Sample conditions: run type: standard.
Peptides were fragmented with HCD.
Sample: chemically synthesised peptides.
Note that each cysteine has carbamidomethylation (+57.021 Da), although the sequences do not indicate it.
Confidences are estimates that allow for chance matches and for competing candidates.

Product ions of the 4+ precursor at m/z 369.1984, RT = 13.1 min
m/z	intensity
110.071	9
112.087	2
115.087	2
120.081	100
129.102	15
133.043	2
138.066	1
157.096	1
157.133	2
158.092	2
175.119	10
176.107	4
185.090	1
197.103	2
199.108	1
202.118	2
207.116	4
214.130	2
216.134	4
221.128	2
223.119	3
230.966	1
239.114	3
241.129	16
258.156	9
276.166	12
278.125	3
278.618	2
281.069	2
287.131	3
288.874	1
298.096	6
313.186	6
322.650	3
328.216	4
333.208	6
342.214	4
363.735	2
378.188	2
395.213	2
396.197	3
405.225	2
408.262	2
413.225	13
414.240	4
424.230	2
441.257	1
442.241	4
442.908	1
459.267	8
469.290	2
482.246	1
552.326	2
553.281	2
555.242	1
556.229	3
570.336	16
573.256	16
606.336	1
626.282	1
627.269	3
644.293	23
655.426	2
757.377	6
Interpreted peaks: immonium H 110.071, immonium R-NH3 112.087, immonium F 120.081, immonium C(cam) 133.043, int. PS-CO 157.096, y(1)-NH3 158.092, y(1) 175.119, int. PS 185.090, y(3) 2+ 207.116, int. SK 216.134, a(2) 221.128, int. HT 239.114, y(2)-H2O 258.156, y(2) 276.166, y(4)-H2O 2+ 278.125, y(4)-NH3 2+ 278.618, y(4) 2+ 287.131, int. CH 298.096, int. PSK 313.186, y(5) 2+ 322.650, y(3)-H2O 395.213, y(3)-NH3 396.197, b(3) 405.225, y(3) 413.225, int. TRPS 442.241, y(11) 3+ 442.908, int. RPSK 469.290, y(4)-H2O 555.242, y(4)-NH3 556.229, y(4) 573.256, y(5)-H2O 626.282, y(5)-NH3 627.269, y(5) 644.293, y(6) 757.377
Top hit: FTRPSKLACHTR
How sure: near certain, 99%
Other possibilities: none found
Formula: C63H104N22O17S | Bonds covered: 8 of 11 | Observed mass: 1472.764 Da